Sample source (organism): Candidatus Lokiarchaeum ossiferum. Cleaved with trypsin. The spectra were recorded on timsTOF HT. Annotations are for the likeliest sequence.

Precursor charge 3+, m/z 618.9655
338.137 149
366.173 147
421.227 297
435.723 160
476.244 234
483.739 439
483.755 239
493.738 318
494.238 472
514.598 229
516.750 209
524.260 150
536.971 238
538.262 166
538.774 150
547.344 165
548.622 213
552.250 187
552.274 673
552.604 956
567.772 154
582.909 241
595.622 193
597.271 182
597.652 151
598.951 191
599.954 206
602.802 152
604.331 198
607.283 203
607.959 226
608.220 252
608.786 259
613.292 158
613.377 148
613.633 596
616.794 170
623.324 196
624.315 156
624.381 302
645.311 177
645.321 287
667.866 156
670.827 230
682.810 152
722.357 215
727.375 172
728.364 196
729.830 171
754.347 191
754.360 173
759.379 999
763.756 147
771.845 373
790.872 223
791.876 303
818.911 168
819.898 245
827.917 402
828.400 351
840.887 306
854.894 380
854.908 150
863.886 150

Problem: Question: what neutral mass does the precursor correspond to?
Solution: 1853.875 Da, which is the difference m/z − 1.00728 multiplied by 3.

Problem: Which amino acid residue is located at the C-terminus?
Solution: Lysine, symbol K.

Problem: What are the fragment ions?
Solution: 476.244 is y5+ | 623.324 is y6+ +F | 493.738 is y9++ +PHE | 645.321 is y11++ +RF | 759.379 is y13++ +LD | 827.917 is y14++ +H | 722.357 is b6+ | 483.739 is b8++ +FP | 552.274 is b9++ +H | 616.794 is b10++ +E | 790.872 is b14++ | 854.894 is b15++ +Q | 818.911 is y14-H2O++ | 613.292 is p-NH3+++

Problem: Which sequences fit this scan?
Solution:
* AEHLDRFPHEFSGGQK | 99%

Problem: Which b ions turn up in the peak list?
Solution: b6, b8, b9, b10, b14 and b15.

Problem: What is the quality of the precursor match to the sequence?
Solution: The calculated m/z comes out at 618.9676, for an error of -3.4 ppm.

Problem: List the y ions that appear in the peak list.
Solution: y5, y6, y9, y11, y13 and y14.

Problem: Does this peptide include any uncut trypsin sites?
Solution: Missed cleavages: 1; C-terminal to R6.